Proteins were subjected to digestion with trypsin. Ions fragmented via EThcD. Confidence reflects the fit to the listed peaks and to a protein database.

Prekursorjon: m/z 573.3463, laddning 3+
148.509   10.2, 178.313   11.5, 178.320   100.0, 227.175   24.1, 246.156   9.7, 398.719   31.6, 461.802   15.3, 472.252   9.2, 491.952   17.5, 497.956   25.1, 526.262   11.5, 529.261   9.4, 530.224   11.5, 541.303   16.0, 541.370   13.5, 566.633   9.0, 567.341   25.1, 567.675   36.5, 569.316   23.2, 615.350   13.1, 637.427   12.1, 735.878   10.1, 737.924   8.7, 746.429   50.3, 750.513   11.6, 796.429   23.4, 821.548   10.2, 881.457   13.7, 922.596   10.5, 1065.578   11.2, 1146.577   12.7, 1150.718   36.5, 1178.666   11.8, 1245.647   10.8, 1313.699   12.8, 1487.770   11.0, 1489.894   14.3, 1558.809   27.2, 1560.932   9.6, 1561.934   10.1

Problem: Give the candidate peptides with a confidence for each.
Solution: LLPLSLIATPNLPEAR
Conf.: highly likely
Also possible: -

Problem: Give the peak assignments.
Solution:
| m/z | ion |
|---|---|
| 227.175 | b2 |
| 246.156 | y2 |
| 398.719 | y7 2+ |
| 472.252 | y4 |
| 497.956 | y14 3+ |
| 541.303 | y10 2+ |
| 541.370 | c5 |
| 567.341 | prec-H2O 3+ |
| 567.675 | prec-H2O 3+ isotope |
| 569.316 | z5 |
| 637.427 | b6 |
| 746.429 | y14 2+ |
| 750.513 | b7 |
| 796.429 | y7 |
| 821.548 | b8 |
| 881.457 | z8 |
| 922.596 | b9 |
| 1065.578 | z10 |
| 1150.718 | c11 |
| 1178.666 | z11 |
| 1489.894 | c14 |
| 1560.932 | c15 |
| 1561.934 | c15 isotope |